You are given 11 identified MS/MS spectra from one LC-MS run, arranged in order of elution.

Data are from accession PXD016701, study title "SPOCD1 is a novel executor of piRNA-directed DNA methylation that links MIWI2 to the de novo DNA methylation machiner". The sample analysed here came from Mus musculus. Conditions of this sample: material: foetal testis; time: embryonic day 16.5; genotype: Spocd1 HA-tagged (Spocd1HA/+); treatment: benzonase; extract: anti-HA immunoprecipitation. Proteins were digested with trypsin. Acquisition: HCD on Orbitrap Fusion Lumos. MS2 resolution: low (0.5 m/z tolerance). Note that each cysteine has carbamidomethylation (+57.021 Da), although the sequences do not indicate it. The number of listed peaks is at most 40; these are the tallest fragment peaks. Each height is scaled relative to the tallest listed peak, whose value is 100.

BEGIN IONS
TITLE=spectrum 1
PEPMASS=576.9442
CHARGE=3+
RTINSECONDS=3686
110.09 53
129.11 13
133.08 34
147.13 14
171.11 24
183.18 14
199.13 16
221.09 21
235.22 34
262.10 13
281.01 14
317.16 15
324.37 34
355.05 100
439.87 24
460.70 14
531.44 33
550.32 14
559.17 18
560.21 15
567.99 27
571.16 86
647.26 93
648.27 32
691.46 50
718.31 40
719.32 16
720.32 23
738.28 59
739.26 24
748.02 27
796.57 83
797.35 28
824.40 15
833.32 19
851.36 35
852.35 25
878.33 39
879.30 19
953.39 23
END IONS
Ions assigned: y1 at 147.13 | y2 at 262.10 | y4 at 550.32 | y5 at 647.26 | y5++ at 324.37 | y6 at 718.31 | y7 at 878.33 | y7++ at 439.87 | y12++ at 691.46 | y13++ at 748.02 | y14++ at 796.57 | y14+++ at 531.44 | b7 at 738.28 | b8 at 851.36 | y1-H2O at 129.11 | b7-H2O at 720.32 | prec-H2O+++ at 571.16 | imm. H at 110.09 | y5 isotope at 648.27 | y6 isotope at 719.32 | b7 isotope at 739.26 | y7 isotope at 879.30
Candidate sequences:
1. HPLFEGGLCAPCKDK (confident)
Monoisotopic mass: 1727.8123 Da
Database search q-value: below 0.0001
From protein: DNA (cytosine-5)-methyltransferase 3-like (Dnmt3l, Q9CWR8)

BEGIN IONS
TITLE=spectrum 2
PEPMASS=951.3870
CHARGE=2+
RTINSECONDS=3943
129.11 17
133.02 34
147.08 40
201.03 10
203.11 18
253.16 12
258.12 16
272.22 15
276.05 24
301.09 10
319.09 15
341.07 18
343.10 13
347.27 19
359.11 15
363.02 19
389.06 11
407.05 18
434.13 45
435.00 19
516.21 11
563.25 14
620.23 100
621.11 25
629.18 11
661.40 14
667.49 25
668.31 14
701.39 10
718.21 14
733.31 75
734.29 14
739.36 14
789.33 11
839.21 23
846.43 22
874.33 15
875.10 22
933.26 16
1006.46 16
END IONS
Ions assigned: y1 at 147.08 | y2 at 276.05 | y3 at 347.27 | y4 at 434.13 | y5 at 563.25 | y6 at 620.23 | y7 at 733.31 | y8 at 846.43 | y9 at 1006.46 | b2 at 203.11 | b3 at 363.02 | y1-H2O at 129.11 | y2-H2O at 258.12 | b7-H2O at 718.21 | y6 isotope at 621.11 | y7 isotope at 734.29
Candidate sequences:
1. SDCSATNCCILGESAEK (confident)
Monoisotopic mass: 1900.7601 Da
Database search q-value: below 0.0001
From protein: Terminal uridylyltransferase 4 (Tut4, B2RX14)

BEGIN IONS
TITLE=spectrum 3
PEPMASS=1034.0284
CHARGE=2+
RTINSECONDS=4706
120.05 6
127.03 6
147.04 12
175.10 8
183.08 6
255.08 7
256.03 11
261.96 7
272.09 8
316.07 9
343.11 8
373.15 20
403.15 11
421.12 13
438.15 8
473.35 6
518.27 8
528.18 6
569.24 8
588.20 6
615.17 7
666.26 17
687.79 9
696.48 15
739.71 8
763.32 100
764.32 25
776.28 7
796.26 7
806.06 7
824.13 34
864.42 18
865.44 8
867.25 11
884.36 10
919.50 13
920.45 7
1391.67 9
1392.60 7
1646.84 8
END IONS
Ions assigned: y1 at 175.10 | y2 at 272.09 | y3 at 373.15 | y5 at 569.24 | y6 at 666.26 | y7 at 763.32 | y8 at 864.42 | y13 at 1391.67 | y13++ at 696.48 | y14++ at 739.71 | y16 at 1646.84 | y16++ at 824.13 | y17++ at 867.25 | b4 at 421.12 | b5 at 518.27 | y2-NH3 at 255.08 | b3-H2O at 316.07 | b4-H2O at 403.15 | y13-H2O++ or y13-NH3++ at 687.79 | y7 isotope at 764.32 | y8 isotope at 865.44 | y13 isotope at 1392.60
Candidate sequences:
1. FSVSPASPSSQQTPPPVTPR (confident)
Monoisotopic mass: 2066.0433 Da
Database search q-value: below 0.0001
From protein: Dedicator of cytokinesis protein 1 (Dock1, Q8BUR4)

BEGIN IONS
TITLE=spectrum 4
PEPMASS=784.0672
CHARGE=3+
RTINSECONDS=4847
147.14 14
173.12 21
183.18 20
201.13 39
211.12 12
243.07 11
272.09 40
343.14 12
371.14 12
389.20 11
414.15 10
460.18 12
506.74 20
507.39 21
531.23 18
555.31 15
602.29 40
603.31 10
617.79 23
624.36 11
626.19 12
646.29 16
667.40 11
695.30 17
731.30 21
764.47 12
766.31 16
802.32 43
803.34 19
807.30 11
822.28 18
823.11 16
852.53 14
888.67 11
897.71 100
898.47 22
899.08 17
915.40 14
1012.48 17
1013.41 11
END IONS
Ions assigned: y1 at 147.14 | y3 at 389.20 | y4 at 460.18 | y5 at 531.23 | y6 at 602.29 | y7 at 731.30 | y8 at 802.32 | y9 at 915.40 | y10 at 1012.48 | y10++ at 506.74 | y18++ at 897.71 | b2 at 201.13 | b3 at 272.09 | b4 at 371.14 | b11++ at 555.31 | a2 at 173.12 | a4 at 343.14 | a5 at 414.15 | b13-NH3++ or b13-H2O++ at 617.79 | b13++ or a7 at 626.19 | b16-NH3++ or b16-H2O++ at 766.31 | y6 isotope at 603.31 | y8 isotope at 803.34 | y10 isotope at 1013.41
Candidate sequences:
1. AEAVADPRVEAAASPIAEAAANQK (confident)
Monoisotopic mass: 2349.1925 Da
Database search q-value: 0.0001
From protein: Coiled-coil domain-containing protein 8 homolog (Ccdc8, D3YZV8)

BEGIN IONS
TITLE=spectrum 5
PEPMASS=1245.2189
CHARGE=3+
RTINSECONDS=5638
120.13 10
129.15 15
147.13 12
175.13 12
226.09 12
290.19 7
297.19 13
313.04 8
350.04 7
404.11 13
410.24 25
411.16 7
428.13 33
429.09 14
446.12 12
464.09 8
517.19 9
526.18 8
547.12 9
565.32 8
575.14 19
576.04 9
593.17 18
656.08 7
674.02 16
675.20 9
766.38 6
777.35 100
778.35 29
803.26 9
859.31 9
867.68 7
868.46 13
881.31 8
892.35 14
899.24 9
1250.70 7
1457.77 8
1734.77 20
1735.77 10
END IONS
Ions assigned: y1 at 175.13 | y2 at 290.19 | y3 at 404.11 | y4 at 517.19 | y6 at 777.35 | y7 at 892.35 | y14 at 1734.77 | y14++ at 867.68 | y21++ at 1250.70 | y26++ at 1457.77 | b4 at 446.12 | b5 at 593.17 | b5++ at 297.19 | b2-H2O at 226.09 | b3-H2O at 313.04 | b4-H2O at 428.13 | b5-H2O at 575.14 | b7-NH3 at 803.26 | b8-H2O at 859.31 | a5 at 565.32 | imm. F at 120.13 | b5-H2O isotope at 576.04 | y6 isotope at 778.35 | y14 isotope at 1735.77
Candidate sequences:
1. ENSDFVQGNGADLQDPAKIPDEEDQEDPYLNDR (fairly confident)
Monoisotopic mass: 3732.6300 Da
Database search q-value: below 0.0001
From protein: Fibulin-1 (Fbln1, Q08879)

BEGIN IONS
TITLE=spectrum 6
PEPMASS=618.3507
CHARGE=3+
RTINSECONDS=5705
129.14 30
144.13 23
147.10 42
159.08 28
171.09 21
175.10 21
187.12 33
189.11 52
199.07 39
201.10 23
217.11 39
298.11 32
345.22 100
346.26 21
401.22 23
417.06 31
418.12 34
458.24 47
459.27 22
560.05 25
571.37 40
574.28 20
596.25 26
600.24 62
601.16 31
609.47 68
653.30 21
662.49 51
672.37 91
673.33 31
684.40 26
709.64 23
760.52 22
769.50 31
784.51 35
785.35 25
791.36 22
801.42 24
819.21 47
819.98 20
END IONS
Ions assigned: y1 at 147.10 | y3 at 345.22 | y4 at 458.24 | y5 at 571.37 | y6 at 672.37 | y13++ at 662.49 | y15++ at 769.50 | y16++ at 819.21 | b2 at 217.11 | b4 at 417.06 | y1-H2O at 129.14 | y15-H2O++ at 760.52 | b2-H2O at 199.07 | b3-H2O at 298.11 | a2 at 189.11 | y6 isotope at 673.33
Candidate sequences:
1. DTVTIHSVGGTITILPTK (confident)
Monoisotopic mass: 1852.0306 Da
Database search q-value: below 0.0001
From protein: Serine/threonine-protein kinase SMG1 (Smg1, Q8BKX6)

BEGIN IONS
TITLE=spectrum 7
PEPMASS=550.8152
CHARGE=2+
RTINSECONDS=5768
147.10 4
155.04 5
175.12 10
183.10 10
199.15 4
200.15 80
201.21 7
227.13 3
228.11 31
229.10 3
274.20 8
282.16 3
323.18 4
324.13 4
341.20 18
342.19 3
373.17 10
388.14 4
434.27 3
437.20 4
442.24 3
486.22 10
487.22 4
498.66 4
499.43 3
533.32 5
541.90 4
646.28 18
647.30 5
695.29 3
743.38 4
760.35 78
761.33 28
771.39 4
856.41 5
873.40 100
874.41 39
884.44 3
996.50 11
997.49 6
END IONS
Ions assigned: y1 at 175.12 | y2 at 274.20 | y3 at 373.17 | y4 at 486.22 | y5 at 646.28 | y6 at 760.35 | y7 at 873.40 | b2 at 228.11 | b3 at 341.20 | y6-NH3 at 743.38 | y7-NH3 at 856.41 | b3-H2O at 323.18 | b3-NH3 at 324.13 | a2 at 200.15 | prec-H2O++ at 541.90 | y4 isotope at 487.22 | y5 isotope at 647.30 | y6 isotope at 761.33 | y7 isotope at 874.41
Candidate sequences:
1. NLLNCLVVR (confident)
Monoisotopic mass: 1099.6172 Da
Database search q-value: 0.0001
From protein: Cullin-7 (Cul7, Q8VE73)

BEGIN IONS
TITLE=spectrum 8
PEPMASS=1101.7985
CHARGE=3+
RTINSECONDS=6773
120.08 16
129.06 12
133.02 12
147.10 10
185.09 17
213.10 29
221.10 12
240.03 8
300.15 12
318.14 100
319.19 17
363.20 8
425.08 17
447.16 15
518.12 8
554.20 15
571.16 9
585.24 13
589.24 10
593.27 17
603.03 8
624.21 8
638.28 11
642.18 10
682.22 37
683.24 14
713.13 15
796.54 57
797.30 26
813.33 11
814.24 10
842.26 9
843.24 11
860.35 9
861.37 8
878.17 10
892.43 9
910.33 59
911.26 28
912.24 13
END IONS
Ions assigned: y2 at 221.10 | y3 at 318.14 | y4 at 447.16 | y8 at 813.33 | y9 at 910.33 | y15++ at 796.54 | b5 at 589.24 | b8 at 878.17 | y3-H2O at 300.15 | y9-H2O at 892.43 | b2-H2O at 240.03 | b5-H2O at 571.16 | b6-H2O at 642.18 | b8-H2O at 860.35 | imm. F at 120.08 | y9 isotope at 911.26
Candidate sequences:
1. EQDDTAAM(+15.99)LADFIDCPPDDEKPPPATEPDS (fairly confident)
Monoisotopic mass: 3302.3755 Da
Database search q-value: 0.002
From protein: Proline-, glutamic acid- and leucine-rich protein 1 (Pelp1, Q9DBD5)

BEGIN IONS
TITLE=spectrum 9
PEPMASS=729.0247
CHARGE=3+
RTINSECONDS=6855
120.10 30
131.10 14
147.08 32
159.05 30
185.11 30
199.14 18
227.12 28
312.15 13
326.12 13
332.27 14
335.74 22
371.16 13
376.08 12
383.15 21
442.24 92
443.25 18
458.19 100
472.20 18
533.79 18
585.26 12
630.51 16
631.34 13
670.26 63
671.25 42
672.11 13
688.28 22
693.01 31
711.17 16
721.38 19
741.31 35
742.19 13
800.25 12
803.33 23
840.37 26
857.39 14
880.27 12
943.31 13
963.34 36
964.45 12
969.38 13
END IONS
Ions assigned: y4 at 442.24 | y8 at 800.25 | y9 at 857.39 | y14++ at 693.01 | y15++ at 721.38 | b2 at 185.11 | b3 at 332.27 | b11++ at 533.79 | y9-NH3 at 840.37 | imm. F at 120.10 | y4 isotope at 443.25
Candidate sequences:
1. ALFLDALGPPAM(+15.99)DGEGGDPGIR (fairly confident)
Monoisotopic mass: 2184.0521 Da
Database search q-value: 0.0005
From protein: Inhibin alpha chain (Inha, Q04997)

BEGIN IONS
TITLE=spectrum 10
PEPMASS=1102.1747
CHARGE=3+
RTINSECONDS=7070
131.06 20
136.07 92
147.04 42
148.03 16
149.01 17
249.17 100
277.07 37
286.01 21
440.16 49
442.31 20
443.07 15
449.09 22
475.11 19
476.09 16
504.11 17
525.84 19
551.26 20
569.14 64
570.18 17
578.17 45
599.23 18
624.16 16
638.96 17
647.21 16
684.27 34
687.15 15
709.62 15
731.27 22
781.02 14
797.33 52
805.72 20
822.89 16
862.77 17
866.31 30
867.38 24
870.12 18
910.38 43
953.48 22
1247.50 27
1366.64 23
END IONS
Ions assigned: y4 at 440.16 | y5 at 569.14 | y6 at 684.27 | y7 at 797.33 | y8 at 910.38 | y10++ at 578.17 | y12 at 1366.64 | y22++ at 1247.50 | b2 at 277.07 | b4 at 449.09 | y5-H2O at 551.26 | a2 at 249.17 | imm. Y at 136.07 | y5 isotope at 570.18
Candidate sequences:
1. YLGDAFGSPQTDHGFETDPDPFLLDEPAPR (fairly confident)
Monoisotopic mass: 3303.4997 Da
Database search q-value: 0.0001
From protein: Zinc finger protein 395 (Zfp395, E9Q5N9)

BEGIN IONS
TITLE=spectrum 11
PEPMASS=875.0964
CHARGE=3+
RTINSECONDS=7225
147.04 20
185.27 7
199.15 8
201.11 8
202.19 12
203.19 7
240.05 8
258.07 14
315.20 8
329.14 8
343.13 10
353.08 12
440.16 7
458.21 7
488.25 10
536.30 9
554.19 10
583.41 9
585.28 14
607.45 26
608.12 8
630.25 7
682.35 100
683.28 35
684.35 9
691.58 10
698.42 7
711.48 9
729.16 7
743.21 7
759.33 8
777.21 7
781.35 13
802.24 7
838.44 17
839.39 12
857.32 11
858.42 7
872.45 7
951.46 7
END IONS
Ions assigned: y1 at 147.04 | y8 at 759.33 | y9 at 872.45 | y12++ at 607.45 | y14++ at 691.58 | b2 at 202.19 | b3 at 315.20 | y14-H2O++ at 682.35
Candidate sequences:
1. SNICMPDPLLTPAPEDIQAGLAGDK (fairly confident)
Monoisotopic mass: 2622.2669 Da
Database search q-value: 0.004
From protein: Processing of 1, ribonuclease P/MRP family, (S. cerevisiae) (Pop1, Q8K205)